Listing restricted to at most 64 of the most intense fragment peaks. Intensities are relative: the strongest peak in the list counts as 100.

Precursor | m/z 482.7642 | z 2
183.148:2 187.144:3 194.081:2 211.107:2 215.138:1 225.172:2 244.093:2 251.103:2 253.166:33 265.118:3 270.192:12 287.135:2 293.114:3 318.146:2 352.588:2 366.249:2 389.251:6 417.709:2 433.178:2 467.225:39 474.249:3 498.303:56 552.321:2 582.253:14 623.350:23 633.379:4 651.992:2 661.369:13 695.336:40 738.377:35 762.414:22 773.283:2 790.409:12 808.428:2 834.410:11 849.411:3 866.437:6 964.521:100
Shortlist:
1. LRIDYER	0.99
Mods: none
Chemical formula: C42H69N13O13
Mass error: +0.1 ppm
Backbone bonds with an ion: 5 of 6
From protein: Desmoplakin (DSP, P15924)
Position in protein: 1538-1544
Measured neutral mass: 963.514 Da
Residues the ladder does not order: L1-R2
Explained peaks:
183.148 2 ?
187.144 3 ?
194.081 2 ?
211.107 2 ?
215.138 1 ?
225.172 2 ?
244.093 2 ?
251.103 2 ?
253.166 33 b2-NH3
265.118 3 int YE-CO
270.192 12 b2
287.135 2 y2-NH3
293.114 3 int YE
318.146 2 ?
352.588 2 ?
366.249 2 b3-NH3
389.251 6 ?
417.709 2 y6-NH3++
433.178 2 ?
467.225 39 y3
474.249 3 precursor-NH3++
498.303 56 b4
552.321 2 ?
582.253 14 y4
623.350 23 ?
633.379 4 ?
651.992 2 ?
661.369 13 b5
695.336 40 y5
738.377 35 ?
762.414 22 a6
773.283 2 ?
790.409 12 b6
808.428 2 ?
834.410 11 y6-NH3
849.411 3 ?
866.437 6 ?
964.521 100 precursor

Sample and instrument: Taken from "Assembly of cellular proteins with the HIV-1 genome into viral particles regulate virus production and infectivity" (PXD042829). In terms of species, the sample is from Homo sapiens. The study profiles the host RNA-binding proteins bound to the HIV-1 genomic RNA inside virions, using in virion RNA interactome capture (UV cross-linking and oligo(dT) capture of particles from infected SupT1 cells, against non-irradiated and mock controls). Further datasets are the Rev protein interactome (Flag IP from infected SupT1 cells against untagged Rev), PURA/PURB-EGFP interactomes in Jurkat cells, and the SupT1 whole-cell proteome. Sample conditions: strain: SupT1; material: Flag immunoprecipitate from cell lysate. The peptides result from digestion with trypsin. Source instrument: Q Exactive. These are deconvoluted peaks, so an ion of higher charge, the precursor included, can appear at its 1+ m/z.